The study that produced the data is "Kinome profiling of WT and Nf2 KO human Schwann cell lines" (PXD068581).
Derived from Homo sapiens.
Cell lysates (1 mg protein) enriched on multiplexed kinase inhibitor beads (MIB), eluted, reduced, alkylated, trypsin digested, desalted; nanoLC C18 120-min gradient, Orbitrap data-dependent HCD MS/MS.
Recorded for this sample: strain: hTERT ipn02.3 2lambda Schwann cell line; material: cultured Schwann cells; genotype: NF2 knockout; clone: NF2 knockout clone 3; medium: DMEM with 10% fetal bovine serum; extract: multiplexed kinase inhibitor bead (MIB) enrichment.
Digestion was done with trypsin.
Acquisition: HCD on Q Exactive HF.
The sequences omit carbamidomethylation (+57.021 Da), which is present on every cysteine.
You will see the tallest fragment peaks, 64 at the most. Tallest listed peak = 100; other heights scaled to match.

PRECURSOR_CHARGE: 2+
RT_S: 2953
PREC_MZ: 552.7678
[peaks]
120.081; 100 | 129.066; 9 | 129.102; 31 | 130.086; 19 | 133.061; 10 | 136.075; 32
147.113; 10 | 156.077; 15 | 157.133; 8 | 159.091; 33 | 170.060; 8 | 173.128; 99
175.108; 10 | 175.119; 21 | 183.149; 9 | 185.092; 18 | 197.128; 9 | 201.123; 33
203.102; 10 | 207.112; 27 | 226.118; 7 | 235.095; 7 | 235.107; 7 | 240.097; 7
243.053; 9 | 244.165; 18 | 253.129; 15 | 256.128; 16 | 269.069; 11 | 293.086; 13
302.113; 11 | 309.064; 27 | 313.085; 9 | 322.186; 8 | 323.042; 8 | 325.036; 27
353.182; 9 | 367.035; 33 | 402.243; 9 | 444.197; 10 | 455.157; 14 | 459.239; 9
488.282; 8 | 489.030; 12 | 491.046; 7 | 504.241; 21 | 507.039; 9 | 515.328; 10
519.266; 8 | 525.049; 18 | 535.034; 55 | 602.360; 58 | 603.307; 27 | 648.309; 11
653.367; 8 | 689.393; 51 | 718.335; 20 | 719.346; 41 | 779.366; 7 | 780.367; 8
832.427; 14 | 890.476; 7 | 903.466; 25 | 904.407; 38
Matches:
1. TVWDVGGQDK | firm
Formula: C48H73N13O17
Theoretical neutral mass: 1103.5247 Da
Share of listed intensity explained: 27%
Peptide ends: one end was not made by the enzyme
Order taken from the database: T1-V2, G6-D9
Labelled peaks: y1-H2O 129.10; y1-NH3 130.09; y1 147.11; immonium W 159.09; a2 173.13; b2 201.12; y8-NH3 2+ 444.20; y5 504.24; y6 603.31; y7 718.34; y8 904.41